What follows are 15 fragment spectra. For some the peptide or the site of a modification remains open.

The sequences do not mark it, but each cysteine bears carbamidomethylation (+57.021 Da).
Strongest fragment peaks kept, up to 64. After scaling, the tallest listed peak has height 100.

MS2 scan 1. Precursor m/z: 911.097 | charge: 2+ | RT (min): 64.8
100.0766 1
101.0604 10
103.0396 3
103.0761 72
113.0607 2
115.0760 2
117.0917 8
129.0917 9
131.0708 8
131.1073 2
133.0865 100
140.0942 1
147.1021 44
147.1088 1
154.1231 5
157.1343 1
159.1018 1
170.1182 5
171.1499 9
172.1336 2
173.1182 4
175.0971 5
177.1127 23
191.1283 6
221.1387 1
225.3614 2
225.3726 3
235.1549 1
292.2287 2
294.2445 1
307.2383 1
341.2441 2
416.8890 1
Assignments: none
Possible peptides: unknown

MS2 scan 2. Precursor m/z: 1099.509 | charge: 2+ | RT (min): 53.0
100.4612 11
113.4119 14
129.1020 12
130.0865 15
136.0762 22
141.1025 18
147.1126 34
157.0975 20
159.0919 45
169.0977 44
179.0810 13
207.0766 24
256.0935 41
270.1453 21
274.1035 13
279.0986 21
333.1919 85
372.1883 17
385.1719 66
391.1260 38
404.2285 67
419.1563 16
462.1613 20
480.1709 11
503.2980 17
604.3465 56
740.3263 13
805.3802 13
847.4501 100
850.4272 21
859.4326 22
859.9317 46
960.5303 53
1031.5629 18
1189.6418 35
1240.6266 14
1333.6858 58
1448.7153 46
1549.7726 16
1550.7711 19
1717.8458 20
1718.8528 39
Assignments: none
Possible peptides: unassigned

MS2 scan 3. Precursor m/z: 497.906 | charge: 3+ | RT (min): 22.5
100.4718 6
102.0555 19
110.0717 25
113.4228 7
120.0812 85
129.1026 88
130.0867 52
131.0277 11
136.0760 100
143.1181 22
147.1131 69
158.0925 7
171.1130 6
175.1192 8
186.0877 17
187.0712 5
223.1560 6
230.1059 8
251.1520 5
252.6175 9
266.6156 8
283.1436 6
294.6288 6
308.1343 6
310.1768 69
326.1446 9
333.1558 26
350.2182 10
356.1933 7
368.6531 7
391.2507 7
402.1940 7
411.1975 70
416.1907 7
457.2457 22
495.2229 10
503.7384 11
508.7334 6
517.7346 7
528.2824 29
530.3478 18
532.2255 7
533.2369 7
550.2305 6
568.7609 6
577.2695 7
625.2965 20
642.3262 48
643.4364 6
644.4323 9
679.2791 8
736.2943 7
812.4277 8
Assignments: none
Possible peptides: no peptide assigned

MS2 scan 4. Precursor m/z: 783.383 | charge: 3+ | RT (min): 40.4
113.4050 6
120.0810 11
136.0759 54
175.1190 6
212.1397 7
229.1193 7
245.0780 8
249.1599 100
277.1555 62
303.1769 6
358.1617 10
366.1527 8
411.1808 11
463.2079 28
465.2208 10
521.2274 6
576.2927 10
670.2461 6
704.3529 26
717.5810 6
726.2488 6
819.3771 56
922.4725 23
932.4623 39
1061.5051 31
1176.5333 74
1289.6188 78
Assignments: none
Possible peptides: unassigned

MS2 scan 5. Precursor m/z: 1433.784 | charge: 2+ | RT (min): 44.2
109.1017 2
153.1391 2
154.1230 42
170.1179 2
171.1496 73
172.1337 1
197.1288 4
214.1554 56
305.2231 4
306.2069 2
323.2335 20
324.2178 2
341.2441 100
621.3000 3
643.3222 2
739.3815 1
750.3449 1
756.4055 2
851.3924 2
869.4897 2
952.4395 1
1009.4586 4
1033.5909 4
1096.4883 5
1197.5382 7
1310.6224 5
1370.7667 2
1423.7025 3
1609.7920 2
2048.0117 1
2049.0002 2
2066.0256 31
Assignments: none
Possible peptides: not identified

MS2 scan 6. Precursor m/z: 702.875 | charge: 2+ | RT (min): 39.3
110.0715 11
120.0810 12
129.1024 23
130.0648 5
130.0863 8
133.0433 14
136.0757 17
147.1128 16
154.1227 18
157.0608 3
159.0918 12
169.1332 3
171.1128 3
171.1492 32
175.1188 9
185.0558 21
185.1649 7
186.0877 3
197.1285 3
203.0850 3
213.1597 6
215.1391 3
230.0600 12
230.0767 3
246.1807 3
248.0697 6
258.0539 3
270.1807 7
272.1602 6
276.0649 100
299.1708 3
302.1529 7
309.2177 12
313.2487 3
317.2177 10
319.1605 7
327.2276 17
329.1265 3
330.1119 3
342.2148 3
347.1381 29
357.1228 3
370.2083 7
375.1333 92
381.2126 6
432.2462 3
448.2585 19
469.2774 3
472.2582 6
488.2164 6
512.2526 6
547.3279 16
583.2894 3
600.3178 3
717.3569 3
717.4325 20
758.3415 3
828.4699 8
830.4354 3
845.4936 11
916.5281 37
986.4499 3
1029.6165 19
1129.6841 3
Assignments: none
Possible peptides: unknown

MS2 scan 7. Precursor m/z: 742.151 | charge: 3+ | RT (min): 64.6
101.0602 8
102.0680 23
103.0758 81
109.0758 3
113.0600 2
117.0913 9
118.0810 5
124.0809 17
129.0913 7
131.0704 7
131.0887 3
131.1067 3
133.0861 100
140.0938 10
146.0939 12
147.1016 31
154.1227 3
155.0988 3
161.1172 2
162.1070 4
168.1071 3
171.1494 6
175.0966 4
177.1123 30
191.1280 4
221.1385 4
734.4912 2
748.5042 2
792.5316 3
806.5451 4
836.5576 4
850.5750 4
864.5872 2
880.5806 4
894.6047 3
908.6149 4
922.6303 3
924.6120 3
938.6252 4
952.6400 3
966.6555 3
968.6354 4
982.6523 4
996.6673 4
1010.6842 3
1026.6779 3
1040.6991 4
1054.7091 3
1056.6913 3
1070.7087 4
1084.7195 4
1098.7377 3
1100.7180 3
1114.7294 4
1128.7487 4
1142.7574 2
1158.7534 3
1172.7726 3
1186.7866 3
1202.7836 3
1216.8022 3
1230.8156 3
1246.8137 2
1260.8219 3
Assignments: none
Possible peptides: no reliable match

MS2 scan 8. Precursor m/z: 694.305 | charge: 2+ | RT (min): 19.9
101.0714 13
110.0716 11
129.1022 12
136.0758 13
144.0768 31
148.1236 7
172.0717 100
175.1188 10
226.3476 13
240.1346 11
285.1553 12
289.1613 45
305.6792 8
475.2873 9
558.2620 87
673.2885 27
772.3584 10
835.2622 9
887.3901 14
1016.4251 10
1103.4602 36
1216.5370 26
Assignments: none
Possible peptides: no confident match

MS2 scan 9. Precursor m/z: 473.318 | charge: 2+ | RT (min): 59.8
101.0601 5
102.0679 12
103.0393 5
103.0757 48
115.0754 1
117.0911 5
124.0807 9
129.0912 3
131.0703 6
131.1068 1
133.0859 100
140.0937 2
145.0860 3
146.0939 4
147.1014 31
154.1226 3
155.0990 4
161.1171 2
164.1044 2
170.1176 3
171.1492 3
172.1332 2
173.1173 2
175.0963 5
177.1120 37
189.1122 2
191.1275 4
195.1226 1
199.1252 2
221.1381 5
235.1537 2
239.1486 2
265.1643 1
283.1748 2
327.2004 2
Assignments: none
Possible peptides: no reliable match

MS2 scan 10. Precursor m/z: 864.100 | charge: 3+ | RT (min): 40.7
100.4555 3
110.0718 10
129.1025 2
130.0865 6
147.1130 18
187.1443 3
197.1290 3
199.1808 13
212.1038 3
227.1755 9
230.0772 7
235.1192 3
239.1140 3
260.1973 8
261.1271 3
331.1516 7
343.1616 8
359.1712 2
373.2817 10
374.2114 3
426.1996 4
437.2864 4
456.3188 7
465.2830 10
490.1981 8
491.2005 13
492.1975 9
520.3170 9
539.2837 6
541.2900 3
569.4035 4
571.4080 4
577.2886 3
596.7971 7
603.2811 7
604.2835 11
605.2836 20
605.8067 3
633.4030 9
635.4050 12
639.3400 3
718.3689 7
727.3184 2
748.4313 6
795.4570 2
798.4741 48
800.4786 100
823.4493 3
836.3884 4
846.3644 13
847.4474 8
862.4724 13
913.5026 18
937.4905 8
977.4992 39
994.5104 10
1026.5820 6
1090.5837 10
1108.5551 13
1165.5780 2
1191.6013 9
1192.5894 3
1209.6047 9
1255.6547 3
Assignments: none
Possible peptides: unidentified

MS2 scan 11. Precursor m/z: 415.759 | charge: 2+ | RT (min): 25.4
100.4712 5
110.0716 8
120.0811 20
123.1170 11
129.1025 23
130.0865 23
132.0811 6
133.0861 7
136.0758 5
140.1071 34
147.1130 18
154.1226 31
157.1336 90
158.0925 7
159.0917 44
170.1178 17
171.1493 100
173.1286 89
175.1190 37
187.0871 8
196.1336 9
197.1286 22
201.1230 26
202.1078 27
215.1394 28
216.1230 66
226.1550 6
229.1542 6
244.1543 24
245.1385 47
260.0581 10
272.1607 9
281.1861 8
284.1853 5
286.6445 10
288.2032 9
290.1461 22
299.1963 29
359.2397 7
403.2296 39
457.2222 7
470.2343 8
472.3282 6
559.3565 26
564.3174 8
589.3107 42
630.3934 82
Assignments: {"y1 +R": 175.1190, "y2 +L": 288.2032, "y3 +A": 359.2397, "y4 +L": 472.3282, "y5 +S": 559.3565, "y6 +A": 630.3934, "b2 +SL": 201.1230, "b3 +A": 272.1607, "y1-NH3": 158.0925, "a2": 173.1286}
Possible peptides:
  SLASLALR (95%)

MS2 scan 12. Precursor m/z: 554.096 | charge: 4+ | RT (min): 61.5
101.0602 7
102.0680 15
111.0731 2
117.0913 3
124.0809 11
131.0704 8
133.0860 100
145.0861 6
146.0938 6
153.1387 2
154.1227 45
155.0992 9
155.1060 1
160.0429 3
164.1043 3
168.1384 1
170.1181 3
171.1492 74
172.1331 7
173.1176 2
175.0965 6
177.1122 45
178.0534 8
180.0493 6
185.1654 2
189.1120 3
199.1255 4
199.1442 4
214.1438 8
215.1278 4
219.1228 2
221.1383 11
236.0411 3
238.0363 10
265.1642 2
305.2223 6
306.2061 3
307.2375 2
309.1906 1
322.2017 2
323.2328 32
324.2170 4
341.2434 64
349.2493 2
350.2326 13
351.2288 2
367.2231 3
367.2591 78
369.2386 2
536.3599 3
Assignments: none
Possible peptides: none found

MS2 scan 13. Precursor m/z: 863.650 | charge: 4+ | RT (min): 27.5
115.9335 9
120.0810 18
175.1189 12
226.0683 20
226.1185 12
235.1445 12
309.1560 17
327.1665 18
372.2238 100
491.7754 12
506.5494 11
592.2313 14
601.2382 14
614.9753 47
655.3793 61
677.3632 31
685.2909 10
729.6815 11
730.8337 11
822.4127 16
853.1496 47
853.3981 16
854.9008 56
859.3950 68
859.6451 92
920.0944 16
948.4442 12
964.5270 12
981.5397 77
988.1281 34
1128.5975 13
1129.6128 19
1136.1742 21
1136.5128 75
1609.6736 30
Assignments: none
Possible peptides: no peptide assigned

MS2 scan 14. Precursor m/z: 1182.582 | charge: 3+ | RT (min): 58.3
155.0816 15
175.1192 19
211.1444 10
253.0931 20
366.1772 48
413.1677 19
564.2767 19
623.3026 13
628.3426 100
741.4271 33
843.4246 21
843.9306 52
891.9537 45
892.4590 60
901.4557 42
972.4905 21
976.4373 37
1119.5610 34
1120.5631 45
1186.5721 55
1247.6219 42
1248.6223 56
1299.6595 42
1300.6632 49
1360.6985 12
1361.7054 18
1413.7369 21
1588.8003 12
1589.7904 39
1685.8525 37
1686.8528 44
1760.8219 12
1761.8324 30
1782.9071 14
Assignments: none
Possible peptides: no reliable match

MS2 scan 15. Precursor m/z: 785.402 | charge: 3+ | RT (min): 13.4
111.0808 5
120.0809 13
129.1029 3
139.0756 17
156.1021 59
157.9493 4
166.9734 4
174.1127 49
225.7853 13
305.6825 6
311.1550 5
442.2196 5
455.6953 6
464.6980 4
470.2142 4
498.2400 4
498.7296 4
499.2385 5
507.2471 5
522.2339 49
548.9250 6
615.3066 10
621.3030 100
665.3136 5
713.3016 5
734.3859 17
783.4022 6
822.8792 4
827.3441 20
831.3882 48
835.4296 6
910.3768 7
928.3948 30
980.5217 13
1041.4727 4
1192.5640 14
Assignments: none
Possible peptides: no confident match

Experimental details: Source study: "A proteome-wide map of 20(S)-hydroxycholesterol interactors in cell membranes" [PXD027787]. Source species: Mus musculus. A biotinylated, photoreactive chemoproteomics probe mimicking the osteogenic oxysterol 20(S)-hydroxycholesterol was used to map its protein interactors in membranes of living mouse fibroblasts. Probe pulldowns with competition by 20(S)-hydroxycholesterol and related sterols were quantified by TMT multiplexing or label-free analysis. Biotinylated probe pulldowns from NIH3T3 cell lysates; on-bead reduction, alkylation and trypsin digestion; C18 stage-tip desalting; TMT6/TMT10 labelling or label-free; Orbitrap Eclipse with real-time search and Q Exactive HF. Conditions of this sample: strain: NIH3T3; material: cell lysate; extract: biotinylated 20(S)-hydroxycholesterol probe pulldown. The protein sample was treated with trypsin for digestion. Note that fragmentation was by HCD.